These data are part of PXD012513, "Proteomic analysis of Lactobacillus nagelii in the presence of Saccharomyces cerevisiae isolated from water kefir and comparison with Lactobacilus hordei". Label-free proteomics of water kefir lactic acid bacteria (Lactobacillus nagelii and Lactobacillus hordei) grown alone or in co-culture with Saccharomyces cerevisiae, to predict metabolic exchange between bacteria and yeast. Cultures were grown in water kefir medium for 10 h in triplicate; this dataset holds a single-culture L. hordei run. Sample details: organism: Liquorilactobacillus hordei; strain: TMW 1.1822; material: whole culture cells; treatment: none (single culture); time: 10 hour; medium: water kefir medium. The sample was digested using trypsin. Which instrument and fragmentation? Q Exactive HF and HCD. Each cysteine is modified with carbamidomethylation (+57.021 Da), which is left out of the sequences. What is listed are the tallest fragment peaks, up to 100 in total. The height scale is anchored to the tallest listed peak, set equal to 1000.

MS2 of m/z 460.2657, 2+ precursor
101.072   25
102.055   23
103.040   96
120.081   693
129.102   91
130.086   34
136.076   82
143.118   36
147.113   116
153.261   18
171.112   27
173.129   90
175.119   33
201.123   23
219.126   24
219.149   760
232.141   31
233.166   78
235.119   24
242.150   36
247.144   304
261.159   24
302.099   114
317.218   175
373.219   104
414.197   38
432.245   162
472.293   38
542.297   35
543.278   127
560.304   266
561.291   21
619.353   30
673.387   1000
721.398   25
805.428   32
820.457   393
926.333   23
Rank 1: VFIQDGLK (0.99)
PTMs: none; Formula: C43H70N10O12; Monoisotopic mass: 918.5175 Da; Precursor mass error: -0.7 ppm; Explained intensity: 84%; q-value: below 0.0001; From protein: 23S rRNA (Guanosine(2251)-2'-O)-methyltransferase RlmB (BSQ49_02785, A0A3S6QN15); Protein's organism: Liquorilactobacillus hordei
Peaks accounted for:
* 101.072 = imm. Q
* 120.081 = imm. F
* 129.102 = y1-18
* 130.086 = y1-17
* 143.118 = internal-GL-28
* 147.113 = y1
* 171.112 = internal-GL
* 219.149 = a2
* 233.166 = internal-FI-28
* 242.150 = internal-IQ
* 247.144 = b2
* 261.159 = internal-FI
* 317.218 = y3
* 414.197 = internal-IQDG
* 432.245 = y4
* 542.297 = y5-18
* 543.278 = y5-17
* 560.304 = y5
* 673.387 = y6
* 820.457 = y7